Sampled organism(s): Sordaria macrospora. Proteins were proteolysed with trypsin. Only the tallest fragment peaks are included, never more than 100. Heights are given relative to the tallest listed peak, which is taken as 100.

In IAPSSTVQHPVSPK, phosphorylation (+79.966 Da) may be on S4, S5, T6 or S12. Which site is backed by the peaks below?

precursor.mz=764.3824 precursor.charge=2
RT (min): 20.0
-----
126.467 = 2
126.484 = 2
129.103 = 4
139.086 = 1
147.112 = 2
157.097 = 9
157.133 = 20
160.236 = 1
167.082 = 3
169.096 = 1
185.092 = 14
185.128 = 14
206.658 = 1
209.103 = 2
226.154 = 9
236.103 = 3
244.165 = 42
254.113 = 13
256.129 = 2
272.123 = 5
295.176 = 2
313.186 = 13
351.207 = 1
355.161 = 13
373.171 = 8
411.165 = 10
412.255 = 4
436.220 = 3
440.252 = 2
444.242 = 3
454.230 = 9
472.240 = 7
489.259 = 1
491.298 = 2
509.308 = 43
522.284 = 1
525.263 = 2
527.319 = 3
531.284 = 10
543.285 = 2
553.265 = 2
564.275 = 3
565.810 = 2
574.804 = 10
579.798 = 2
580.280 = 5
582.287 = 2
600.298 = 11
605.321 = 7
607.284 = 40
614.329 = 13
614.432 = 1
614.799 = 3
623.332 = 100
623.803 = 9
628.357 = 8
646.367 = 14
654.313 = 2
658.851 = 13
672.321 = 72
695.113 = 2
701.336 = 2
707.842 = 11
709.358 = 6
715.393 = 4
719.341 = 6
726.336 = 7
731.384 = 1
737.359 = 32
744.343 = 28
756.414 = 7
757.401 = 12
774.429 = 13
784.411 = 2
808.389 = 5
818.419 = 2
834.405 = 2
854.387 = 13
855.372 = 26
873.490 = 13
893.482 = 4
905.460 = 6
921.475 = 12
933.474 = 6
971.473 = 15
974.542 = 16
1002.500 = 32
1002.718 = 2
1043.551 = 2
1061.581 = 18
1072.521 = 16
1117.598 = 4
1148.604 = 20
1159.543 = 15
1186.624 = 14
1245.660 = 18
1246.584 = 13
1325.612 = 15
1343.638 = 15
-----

On the basis of y5+ at 607.284, y6+ at 744.343 and y8+ at 971.473, the site that fits is S12, not T6. S12 fits y5+ at 607.284, y6+ at 744.343 and y9+ at 1072.521; the alternative, S5, fails to. y5+ at 607.284, y6+ at 744.343 and y9+ at 1072.521 can be matched with the modification on S12, but not with it on S4. The peptide is IAPSSTVQHPVS(ph)PK; the site is S12.

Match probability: 99%
Annotation:
ion	m/z
y1+	147.112
y2+	244.165
y3+	411.165
y5+	607.284
y6+	744.343
y8+	971.473
y9+	1072.521
y10+	1159.543
y10++	580.280
y11+	1246.584
y11++	623.803
y12+	1343.638
y12++	672.321
y13++	707.842
b2+	185.128
b8+	784.411
b9+	921.475
b11+	1117.598
y1-H2O+	129.103
y2-H2O+	226.154
y3-H3PO4+	313.186
y4-H3PO4+	412.255
y5-H3PO4+	509.308
y6-H3PO4+	646.367
y6-H2O+	726.336
y7-H3PO4+	774.429
y7-H2O+	854.387
y7-NH3+	855.372
y8-H3PO4+	873.490
y9-H3PO4+	974.542
y10-H3PO4+	1061.581
y10-H3PO4++	531.284
y11-H3PO4+	1148.604
y11-H3PO4++	574.804
y12-H3PO4+	1245.660
y12-H2O+	1325.612
y12-H3PO4++	623.332
y13-H3PO4++	658.851
b4-H2O+	351.207
b12-H3PO4+	1186.624
a2+	157.133
a9+	893.482
precursor-H3PO4++	715.393
int(PS-CO)	157.097
int(PS-H2O)	167.082
int(AP)	169.096
int(PS)	185.092
int(PSS-H2O)	254.113
int(APS)	256.129
int(PSS)	272.123
int(PSST)	373.171
int(PSSTV)	472.240
int(PSSTVQ)	600.298